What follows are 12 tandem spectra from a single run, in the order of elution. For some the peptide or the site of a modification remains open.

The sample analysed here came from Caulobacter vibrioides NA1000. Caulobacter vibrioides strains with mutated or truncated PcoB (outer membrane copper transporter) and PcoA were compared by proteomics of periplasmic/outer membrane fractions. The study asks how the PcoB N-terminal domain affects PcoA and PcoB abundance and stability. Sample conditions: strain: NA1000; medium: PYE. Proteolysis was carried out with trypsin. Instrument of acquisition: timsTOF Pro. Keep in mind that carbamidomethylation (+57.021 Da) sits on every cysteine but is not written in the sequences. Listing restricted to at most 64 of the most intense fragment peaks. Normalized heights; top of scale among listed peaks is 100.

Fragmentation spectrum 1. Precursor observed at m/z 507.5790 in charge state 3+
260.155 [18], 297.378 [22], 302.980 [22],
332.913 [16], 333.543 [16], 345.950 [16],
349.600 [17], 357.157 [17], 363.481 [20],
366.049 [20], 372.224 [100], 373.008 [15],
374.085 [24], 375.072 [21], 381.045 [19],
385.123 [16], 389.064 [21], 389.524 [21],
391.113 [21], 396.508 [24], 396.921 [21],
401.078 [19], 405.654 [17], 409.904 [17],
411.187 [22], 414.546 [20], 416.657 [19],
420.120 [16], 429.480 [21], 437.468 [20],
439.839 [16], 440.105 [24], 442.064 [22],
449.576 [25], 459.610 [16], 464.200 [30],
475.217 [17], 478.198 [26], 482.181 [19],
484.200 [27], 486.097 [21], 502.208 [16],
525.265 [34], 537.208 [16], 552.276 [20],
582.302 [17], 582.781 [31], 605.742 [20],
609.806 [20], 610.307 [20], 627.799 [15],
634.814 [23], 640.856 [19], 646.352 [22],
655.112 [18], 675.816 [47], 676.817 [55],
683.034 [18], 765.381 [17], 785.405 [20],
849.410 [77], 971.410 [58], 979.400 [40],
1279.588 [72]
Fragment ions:
* 372.224 = y3 +PQK
* 849.410 = y7
* 525.265 = y9^2+ +TV
* 582.781 = y10^2+ +D
* 1279.588 = y11 +D
* 675.816 = y12^2+ +A
* 478.198 = int. SM(+15.99)KD
Possible identities:
* AVADDTVSM(+15.99)KDPQK - 0.90
Elemental formula: C62H105N17O25S | Theoretical neutral mass: 1519.7188 Da | Intensity explained: 24% | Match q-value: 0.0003

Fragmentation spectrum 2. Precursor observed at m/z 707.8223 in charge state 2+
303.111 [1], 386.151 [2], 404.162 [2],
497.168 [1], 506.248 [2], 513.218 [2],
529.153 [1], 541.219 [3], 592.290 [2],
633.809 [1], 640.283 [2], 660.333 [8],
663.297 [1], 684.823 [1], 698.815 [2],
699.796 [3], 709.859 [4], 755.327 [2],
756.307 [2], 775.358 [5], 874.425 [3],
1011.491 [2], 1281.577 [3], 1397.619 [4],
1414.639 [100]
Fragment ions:
* 660.333 = y6
* 775.358 = y7 +D
* 874.425 = y8 +V
* 1011.491 = y9 +H
* 506.248 = y9^2+
* 592.290 = y11^2+ +AT
* 303.111 = b3 +CAA
* 404.162 = b4 +T
* 541.219 = b5 +H
* 640.283 = b6 +V
* 755.327 = b7 +D
* 386.151 = b4-H2O
* 698.815 = parent-H2O^2+
* 1414.639 = parent
Possible identities:
* CAATHVDPTSAER - 0.99
Elemental formula: C56H91N19O22S | Theoretical neutral mass: 1413.6307 Da | Intensity explained: 85% | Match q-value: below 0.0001

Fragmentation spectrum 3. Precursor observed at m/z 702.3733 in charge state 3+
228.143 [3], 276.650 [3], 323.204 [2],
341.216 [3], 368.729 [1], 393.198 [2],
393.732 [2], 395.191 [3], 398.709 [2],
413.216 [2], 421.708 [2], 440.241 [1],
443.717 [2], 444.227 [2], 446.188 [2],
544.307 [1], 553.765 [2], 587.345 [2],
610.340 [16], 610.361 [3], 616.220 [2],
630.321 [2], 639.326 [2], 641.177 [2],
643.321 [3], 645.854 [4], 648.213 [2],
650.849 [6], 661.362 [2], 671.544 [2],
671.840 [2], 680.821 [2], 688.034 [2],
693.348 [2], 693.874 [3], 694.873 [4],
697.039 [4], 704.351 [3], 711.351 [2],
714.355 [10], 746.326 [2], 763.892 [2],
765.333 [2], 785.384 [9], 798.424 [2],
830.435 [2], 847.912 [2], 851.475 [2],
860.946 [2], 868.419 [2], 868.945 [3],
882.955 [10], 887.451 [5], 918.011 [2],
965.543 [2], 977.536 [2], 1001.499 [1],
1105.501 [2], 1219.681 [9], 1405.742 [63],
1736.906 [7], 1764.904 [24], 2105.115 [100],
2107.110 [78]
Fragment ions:
* 341.216 = y3 +PPK
* 368.729 = y7^2+
* 851.475 = y8 +D
* 1219.681 = y12
* 610.340 = y12^2+
* 643.321 = b7
* 714.355 = b8 +A
* 785.384 = b9 +A
* 393.198 = b9^2+
* 443.717 = b10^2+ +T
* 1764.904 = b19
* 882.955 = b19^2+
* 830.435 = y18-H2O^2+
* 868.419 = b10-H2O
* 1736.906 = a19
* 2105.115 = parent
Possible identities:
* RVGDGSAAATPGTLDRPAAPPK - 0.90
Elemental formula: C89H149N29O30 | Theoretical neutral mass: 2104.1025 Da | Intensity explained: 45% | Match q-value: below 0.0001

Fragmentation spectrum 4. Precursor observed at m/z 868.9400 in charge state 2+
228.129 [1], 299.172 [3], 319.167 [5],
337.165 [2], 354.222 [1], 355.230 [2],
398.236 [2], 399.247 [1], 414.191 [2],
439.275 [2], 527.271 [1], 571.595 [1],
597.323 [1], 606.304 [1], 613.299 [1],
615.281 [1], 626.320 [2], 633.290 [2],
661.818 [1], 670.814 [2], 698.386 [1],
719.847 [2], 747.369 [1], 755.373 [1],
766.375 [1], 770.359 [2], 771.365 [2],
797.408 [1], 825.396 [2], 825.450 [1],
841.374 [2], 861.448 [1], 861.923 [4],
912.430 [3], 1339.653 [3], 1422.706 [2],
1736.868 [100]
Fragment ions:
* 319.167 = y3 +SGR
* 633.290 = y6 +QAD
* 770.359 = y7 +H
* 912.430 = y9 +AA
* 1339.653 = y13
* 719.847 = y14^2+ +V
* 755.373 = y15^2+ +A
* 299.172 = b3 +VQA
* 398.236 = b4 +V
* 825.450 = b8
* 615.281 = y6-H2O
* 661.818 = y13-NH3^2+
* 1736.868 = parent
Possible identities:
* VQAVENALAAHQADSGR - 0.90
Elemental formula: C71H117N25O26 | Theoretical neutral mass: 1735.8602 Da | Intensity explained: 77% | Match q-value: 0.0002

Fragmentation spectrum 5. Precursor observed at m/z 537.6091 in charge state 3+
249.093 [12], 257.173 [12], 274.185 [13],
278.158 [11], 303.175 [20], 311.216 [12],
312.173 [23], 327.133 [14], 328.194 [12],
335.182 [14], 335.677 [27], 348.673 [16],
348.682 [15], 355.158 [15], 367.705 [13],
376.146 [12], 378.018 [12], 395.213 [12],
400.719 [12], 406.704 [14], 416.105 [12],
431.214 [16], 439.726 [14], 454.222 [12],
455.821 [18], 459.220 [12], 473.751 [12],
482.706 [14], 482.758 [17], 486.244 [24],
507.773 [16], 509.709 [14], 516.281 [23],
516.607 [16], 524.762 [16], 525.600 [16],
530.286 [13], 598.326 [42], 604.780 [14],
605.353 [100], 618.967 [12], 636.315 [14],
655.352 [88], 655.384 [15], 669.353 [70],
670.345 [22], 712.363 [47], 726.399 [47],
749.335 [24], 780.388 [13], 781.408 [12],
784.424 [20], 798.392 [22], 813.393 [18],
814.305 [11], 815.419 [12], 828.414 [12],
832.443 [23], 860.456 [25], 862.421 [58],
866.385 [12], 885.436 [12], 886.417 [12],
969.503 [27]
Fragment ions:
* 312.173 = y2 +HR
* 459.220 = y3 +M(+15.99)
* 669.353 = y5 +PL
* 335.182 = y5^2+
* 798.392 = y6 +E
* 885.436 = y7 +S
* 598.326 = b5
* 655.352 = b6 +G
* 726.399 = b7 +A
* 605.353 = y5-CH4SO
* 780.388 = y6-H2O
* 516.281 = parent-CH4SO^3+
Possible identities:
* HAYLLGASEPLM(+15.99)HR - 0.99
Elemental formula: C71H111N21O20S | Theoretical neutral mass: 1609.8035 Da | Intensity explained: 35% | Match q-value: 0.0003

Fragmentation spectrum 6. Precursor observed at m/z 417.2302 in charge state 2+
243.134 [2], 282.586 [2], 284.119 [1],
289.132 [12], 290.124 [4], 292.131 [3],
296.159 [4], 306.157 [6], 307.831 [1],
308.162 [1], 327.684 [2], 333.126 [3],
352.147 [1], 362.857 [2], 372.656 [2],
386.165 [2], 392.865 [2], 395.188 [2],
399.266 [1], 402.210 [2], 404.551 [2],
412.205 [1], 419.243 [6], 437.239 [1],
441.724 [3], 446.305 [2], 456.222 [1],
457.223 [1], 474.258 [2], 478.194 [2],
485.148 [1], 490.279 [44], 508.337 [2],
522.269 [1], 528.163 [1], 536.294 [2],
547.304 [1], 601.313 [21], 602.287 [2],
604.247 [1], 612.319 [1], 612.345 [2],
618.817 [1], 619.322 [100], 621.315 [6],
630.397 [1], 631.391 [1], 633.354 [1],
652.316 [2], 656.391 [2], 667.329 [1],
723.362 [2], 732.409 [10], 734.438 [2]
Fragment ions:
* 306.157 = y2 +MR
* 419.243 = y3 +I
* 490.279 = y4 +A
* 619.322 = y5 +E
* 732.409 = y6 +L
* 289.132 = y2-NH3
* 402.210 = y3-NH3
* 601.313 = y5-H2O
* 602.287 = y5-NH3
* 243.134 = int. LE
Possible identities:
* TLEAIMR - 0.99
Elemental formula: C35H64N10O11S | Theoretical neutral mass: 832.4477 Da | Intensity explained: 71% | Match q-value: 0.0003

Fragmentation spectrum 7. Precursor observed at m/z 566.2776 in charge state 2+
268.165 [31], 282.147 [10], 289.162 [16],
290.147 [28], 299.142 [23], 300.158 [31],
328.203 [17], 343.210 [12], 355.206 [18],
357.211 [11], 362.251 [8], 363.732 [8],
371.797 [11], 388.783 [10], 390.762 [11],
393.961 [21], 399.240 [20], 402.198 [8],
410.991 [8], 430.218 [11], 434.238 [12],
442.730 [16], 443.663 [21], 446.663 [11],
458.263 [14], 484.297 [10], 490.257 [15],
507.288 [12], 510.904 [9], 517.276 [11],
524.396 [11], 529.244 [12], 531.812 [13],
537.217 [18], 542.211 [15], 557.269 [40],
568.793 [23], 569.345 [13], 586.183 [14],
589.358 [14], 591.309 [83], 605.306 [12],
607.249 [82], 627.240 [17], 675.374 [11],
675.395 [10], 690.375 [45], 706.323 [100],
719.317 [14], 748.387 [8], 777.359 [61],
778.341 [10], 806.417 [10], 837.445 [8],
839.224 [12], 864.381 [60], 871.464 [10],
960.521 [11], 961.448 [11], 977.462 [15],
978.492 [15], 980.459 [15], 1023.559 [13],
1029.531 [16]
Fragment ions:
* 290.147 = y2 +DR
* 607.249 = y5 +AMD
* 706.323 = y6 +V
* 777.359 = y7 +A
* 864.381 = y8 +S
* 977.462 = y9 +L
* 268.165 = b3 +GPL
* 529.244 = y10-NH3^2+
* 507.288 = b6-H2O
* 557.269 = parent-H2O^2+
Possible identities:
* GPLSAVAMDDR - 0.99
Elemental formula: C46H78N14O17S | Theoretical neutral mass: 1130.5390 Da | Intensity explained: 35% | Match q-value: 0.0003

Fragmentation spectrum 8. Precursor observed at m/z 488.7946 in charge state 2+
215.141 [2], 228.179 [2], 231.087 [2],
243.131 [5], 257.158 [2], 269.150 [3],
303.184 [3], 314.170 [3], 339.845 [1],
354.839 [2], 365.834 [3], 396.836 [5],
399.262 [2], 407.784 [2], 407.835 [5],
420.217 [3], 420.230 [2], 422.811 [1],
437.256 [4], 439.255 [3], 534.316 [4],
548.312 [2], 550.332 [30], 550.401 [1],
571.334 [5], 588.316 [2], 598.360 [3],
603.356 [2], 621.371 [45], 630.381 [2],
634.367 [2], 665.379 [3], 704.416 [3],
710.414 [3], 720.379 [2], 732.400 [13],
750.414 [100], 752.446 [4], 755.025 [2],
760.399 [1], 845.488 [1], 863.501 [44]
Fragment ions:
* 437.256 = y3 +YVR
* 550.332 = y4 +L
* 621.371 = y5 +A
* 750.414 = y6 +E
* 863.501 = y7 +L
* 257.158 = y2-NH3
* 420.230 = y3-NH3
* 732.400 = y6-H2O
* 845.488 = y7-H2O
* 314.170 = int. LEA
Possible identities:
* ILEALYVR - 0.99
Elemental formula: C46H77N11O12 | Theoretical neutral mass: 975.5753 Da | Intensity explained: 74% | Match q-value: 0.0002

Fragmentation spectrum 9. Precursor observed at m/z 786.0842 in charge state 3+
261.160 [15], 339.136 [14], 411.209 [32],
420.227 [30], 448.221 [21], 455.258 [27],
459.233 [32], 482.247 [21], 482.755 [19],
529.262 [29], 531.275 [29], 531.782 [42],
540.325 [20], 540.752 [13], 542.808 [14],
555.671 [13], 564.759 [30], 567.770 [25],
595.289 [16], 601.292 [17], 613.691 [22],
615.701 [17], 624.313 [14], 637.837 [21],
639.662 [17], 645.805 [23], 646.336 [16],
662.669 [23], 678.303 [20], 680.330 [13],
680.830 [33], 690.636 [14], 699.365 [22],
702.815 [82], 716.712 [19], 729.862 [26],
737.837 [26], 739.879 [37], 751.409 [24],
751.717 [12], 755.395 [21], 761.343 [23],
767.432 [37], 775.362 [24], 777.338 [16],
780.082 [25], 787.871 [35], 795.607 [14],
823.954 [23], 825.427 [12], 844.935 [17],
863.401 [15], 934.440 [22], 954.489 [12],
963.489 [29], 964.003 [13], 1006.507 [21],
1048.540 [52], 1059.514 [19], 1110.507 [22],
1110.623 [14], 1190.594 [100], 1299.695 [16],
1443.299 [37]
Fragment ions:
* 767.432 = y7
* 963.489 = y19^2+
* 1048.540 = y21^2+ +IG
* 699.365 = y21^3+
* 261.160 = b2 +IF
* 825.427 = b8
* 531.275 = b10^2+ +HV
* 1190.594 = b11 +E
* 624.313 = b12^2+ +G
* 844.935 = b17^2+
* 954.489 = y19-H2O^2+
* 729.862 = b15-H2O^2+
* 780.082 = parent-H2O^3+
Possible identities:
* IFIGHDAAHVEGASAIVYSTAVK - 0.90
Elemental formula: C107H166N28O32 | Theoretical neutral mass: 2355.2223 Da | Intensity explained: 25% | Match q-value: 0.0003

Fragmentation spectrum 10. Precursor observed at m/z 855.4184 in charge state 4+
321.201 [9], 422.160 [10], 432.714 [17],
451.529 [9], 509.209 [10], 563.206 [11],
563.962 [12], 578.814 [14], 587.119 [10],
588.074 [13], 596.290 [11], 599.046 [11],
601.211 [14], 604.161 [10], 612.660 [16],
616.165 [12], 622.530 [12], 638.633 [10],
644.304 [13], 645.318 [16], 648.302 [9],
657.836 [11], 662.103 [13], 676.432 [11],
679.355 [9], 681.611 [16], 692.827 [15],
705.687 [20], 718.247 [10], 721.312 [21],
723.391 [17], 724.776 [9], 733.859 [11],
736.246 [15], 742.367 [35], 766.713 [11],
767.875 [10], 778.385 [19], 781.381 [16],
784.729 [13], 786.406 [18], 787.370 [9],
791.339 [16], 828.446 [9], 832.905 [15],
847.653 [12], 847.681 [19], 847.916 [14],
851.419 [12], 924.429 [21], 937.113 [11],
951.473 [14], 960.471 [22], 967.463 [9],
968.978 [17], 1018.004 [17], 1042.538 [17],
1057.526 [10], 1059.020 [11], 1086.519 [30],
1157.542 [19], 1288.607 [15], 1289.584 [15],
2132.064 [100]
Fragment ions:
* 1042.538 = y9
* 786.406 = y14^2+
* 1018.004 = y18^2+
* 2132.064 = y19 +P
* 778.385 = y21^3+ +SN
* 781.381 = b8
* 1086.519 = b11 +TGF
* 1057.526 = y19-H2O^2+
Possible identities:
* APSPSQVNTGFSNPVSNYQSISNPDLKPETSR - 0.60

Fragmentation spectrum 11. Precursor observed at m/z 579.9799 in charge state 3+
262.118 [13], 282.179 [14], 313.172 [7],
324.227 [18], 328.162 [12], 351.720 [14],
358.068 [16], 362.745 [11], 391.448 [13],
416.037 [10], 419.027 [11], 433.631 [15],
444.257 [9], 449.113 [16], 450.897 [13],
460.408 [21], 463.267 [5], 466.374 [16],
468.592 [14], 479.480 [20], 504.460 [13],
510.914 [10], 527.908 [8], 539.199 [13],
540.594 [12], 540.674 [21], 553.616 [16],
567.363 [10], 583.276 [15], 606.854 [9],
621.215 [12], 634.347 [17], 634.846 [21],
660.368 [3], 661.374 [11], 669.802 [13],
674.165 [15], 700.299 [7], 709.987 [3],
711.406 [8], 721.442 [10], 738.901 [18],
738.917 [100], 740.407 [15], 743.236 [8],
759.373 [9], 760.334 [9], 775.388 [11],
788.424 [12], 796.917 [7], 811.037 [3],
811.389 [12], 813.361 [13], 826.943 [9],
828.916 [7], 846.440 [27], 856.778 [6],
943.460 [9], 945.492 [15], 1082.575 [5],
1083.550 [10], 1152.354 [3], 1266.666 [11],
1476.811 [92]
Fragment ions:
* 660.368 = y6
* 775.388 = y7 +D
* 846.440 = y8 +A
* 945.492 = y9 +V
* 1082.575 = y10 +H
* 1266.666 = y12 +IA
* 1476.811 = y14 +PL
* 738.917 = y14^2+
* 262.118 = b2 +FN
* 324.227 = int. PLI
Possible identities:
* FNPLIAHVADLETAAR - 0.90
Elemental formula: C78H124N22O23 | Theoretical neutral mass: 1736.9210 Da | Intensity explained: 32% | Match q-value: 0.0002

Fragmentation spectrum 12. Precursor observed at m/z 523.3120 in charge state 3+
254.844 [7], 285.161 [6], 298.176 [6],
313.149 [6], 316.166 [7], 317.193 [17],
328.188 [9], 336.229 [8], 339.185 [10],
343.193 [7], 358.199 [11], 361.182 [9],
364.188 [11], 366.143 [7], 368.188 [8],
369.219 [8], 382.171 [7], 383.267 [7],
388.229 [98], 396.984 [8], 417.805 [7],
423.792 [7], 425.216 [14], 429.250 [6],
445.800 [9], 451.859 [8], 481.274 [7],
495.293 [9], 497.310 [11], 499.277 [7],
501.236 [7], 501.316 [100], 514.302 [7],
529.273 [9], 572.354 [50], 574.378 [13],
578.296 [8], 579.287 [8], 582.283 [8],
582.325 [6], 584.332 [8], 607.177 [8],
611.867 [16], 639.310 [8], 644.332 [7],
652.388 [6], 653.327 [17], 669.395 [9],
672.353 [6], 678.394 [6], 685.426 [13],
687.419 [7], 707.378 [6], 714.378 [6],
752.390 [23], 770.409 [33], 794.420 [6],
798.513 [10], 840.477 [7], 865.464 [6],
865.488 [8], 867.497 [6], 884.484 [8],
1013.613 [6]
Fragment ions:
* 317.193 = y3 +AAR
* 388.229 = y4 +A
* 501.316 = y5 +I
* 572.354 = y6 +A
* 685.426 = y7 +L
* 798.513 = y8 +L
* 1013.613 = y11 +GTG
* 678.394 = y15^2+
* 328.188 = b3 +VLD
* 770.409 = b9
* 611.867 = y14-H2O^2+
* 752.390 = b9-H2O
* 865.488 = b10-H2O
Possible identities:
* VLDVGAGTGLLAIAAAR - 0.99
Elemental formula: C69H122N20O21 | Theoretical neutral mass: 1566.9093 Da | Intensity explained: 49% | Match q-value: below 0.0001